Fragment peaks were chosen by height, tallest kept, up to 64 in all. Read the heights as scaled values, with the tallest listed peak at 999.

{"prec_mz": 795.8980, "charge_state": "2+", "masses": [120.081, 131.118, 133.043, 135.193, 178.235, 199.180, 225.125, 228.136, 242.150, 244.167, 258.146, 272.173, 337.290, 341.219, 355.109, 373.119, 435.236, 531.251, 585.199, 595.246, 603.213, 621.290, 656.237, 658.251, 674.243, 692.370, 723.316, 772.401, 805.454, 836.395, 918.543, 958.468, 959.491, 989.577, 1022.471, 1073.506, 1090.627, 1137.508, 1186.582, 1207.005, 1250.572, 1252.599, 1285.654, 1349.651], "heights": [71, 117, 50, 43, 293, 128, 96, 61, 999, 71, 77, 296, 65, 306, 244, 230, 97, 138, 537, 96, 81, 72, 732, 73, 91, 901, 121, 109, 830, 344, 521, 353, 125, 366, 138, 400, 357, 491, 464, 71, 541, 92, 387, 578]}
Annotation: 595.25 (y5), 723.32 (y6), 836.40 (y7), 1022.47 (y8), 1137.51 (y9), 1250.57 (y10), 1349.65 (y11), 242.15 (b2), 341.22 (b3), 531.25 (y5-CH4SO), 958.47 (y8-CH4SO), 1073.51 (y9-CH4SO), 1186.58 (y10-CH4SO), 1285.65 (y11-CH4SO), 225.13 (b2-NH3)
Peptide candidates:
1. IQVLDWLQSM(+15.99)EGR - 99%
Mass error: -3.6 ppm
Matched intensity: 44%
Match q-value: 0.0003
Source protein: Uncharacterized protein LOC113494126 isoform X1 (LOC113494126, A0A7E5VIJ3)
Organism: Trichoplusia ni
Precursor neutral mass: 1589.781 Da
Order not fixed by the main ion series: I1-Q2, S9-R13

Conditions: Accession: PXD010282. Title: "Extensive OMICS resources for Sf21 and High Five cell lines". The study covers Spodoptera frugiperda and Trichoplusia ni. Sample details: strain: High Five; material: cells; extract: tryptic peptides, high pH reversed-phase prefractionated; method: MaxQuant Andromeda peak list, HCD FTMS. Digest: trypsin. Fragments with a clear isotope pattern were recalculated as singly charged ions.